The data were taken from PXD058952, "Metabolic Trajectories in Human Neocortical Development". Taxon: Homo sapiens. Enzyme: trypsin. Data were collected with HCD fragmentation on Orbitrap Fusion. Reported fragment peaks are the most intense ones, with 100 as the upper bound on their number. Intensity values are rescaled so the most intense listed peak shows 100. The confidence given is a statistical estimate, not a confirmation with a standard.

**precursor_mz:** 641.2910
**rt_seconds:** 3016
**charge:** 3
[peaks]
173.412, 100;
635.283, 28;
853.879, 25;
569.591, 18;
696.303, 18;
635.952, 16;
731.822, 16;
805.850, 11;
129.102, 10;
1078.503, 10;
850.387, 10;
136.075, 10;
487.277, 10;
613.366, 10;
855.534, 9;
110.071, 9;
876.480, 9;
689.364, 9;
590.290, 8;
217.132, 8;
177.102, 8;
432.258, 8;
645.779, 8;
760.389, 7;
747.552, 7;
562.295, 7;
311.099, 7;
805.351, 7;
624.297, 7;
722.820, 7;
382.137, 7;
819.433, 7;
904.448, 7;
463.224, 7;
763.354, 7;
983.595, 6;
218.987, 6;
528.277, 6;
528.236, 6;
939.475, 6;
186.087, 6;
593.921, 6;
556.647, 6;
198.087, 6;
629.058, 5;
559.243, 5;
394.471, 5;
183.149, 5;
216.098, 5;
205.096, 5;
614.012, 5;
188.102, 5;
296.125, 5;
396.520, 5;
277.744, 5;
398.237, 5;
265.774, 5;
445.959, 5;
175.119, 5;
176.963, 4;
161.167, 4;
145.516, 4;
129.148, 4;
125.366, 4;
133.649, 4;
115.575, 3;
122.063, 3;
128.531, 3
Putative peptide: QSPFATSSEHSSEN(+0.98)GSLR [95%]
Modified residues: deamidation on N14
Precursor error: +3.2 ppm
Share of listed intensity explained: 32%
Bond coverage: 9 of 17
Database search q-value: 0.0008
Organism: Homo sapiens
Fragment annotation: [(175.119, "y1"), (432.258, "y4"), (763.354, "y7"), (850.387, "y8"), (645.779, "y12++"), (696.303, "y13++"), (731.822, "y14++"), (805.351, "y15++"), (853.879, "y16++"), (569.591, "y16+++"), (216.098, "b2"), (722.820, "y14-H2O++"), (198.087, "b2-H2O"), (296.125, "b3-NH3"), (188.102, "a2"), (635.283, "prec-H2O+++"), (110.071, "immonium H"), (805.850, "y15++ 13C")]